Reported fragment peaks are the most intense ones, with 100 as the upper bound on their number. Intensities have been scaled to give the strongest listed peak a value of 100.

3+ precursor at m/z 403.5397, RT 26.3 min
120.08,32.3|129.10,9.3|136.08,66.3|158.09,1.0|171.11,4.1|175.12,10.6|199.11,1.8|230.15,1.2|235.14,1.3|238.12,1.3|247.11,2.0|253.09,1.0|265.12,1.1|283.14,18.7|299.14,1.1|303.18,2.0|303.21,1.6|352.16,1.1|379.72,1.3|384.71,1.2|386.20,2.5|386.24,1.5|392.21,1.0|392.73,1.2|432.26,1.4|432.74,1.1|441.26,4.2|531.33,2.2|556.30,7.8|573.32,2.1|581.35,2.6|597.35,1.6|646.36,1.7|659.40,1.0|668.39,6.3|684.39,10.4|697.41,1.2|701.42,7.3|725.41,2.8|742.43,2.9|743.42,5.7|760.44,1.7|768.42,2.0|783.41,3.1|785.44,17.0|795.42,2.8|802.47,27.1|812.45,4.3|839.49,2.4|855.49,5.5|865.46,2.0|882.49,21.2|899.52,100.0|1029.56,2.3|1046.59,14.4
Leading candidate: YYVDHVEKR, 99%
Formula: C55H81N15O16 | Error: -1.1 ppm | Bond coverage: 6 of 8
Annotated peaks: 136.08: Imm-Y, 158.09: y1-NH3, 175.12: y1, 299.14: a2, 303.21: y2, 352.16: int VDH, 392.21: y6++, 432.26: y3, 432.74: y7-H2O++, 668.39: y5, 783.41: y6, 865.46: y7-NH3, 882.49: y7
Probably co-isolated: YFPTKNRQR/3 at m/z 403.89, with 303.18: y2, 573.32: y4, 701.42: y5, 802.47: y6, 899.52: y7, 1046.59: y8

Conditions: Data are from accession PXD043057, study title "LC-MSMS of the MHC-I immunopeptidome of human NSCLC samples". The biological source of the sample is Homo sapiens. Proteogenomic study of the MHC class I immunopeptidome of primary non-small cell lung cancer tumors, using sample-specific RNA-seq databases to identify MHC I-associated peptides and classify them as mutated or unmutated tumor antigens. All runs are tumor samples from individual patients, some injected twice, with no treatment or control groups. The sample: material: lung tumor tissue; clinical group: non-small cell lung carcinoma; extract: MHC class I immunoprecipitation (W6/32), eluted peptides. No protease step here; the peptides were measured undigested. The measurements were made on orbitrap.